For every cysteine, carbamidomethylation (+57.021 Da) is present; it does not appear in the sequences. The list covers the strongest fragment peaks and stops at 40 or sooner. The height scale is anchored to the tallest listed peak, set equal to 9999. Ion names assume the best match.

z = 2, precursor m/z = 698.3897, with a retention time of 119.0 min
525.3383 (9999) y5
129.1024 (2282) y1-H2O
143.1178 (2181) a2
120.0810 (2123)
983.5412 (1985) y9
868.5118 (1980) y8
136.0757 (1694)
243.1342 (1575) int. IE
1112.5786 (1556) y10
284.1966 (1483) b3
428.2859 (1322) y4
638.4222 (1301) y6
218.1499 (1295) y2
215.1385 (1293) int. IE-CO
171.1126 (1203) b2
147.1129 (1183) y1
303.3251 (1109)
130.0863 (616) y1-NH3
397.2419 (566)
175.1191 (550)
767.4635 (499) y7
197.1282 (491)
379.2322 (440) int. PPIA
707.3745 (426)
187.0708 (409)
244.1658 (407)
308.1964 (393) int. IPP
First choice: GIIEDTEIPPIAK, 0.99
Precursor error: -0.6 ppm | Matched intensity: 81% | Bond coverage: 10 of 12 | Source protein: exoribonuclease II (NAMH_1259, B9L5L4) | Position in protein: 590-602 | Precursor neutral mass: 1394.765 Da | Residues whose order the peaks leave open: G1-I2, P10-I11

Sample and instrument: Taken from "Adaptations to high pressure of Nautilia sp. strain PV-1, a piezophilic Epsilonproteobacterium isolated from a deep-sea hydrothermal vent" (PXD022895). The sample derives from Nautilia sp. PV-1. The study examines how hydrostatic pressure affects protein expression in a piezophilic, thermophilic, chemolithoautotrophic deep-sea vent bacterium. Cells were grown in a high-pressure continuous culture at high pressure (20 MPa) and low pressure, and in low-pressure batch culture, and compared by label-free spectral-counting proteomics with two biological and two technical replicates. Conditions of this sample: strain: PV-1; material: cells; genome: NZ_CP026530. The sample was digested using trypsin. Instrument: Q Exactive HF.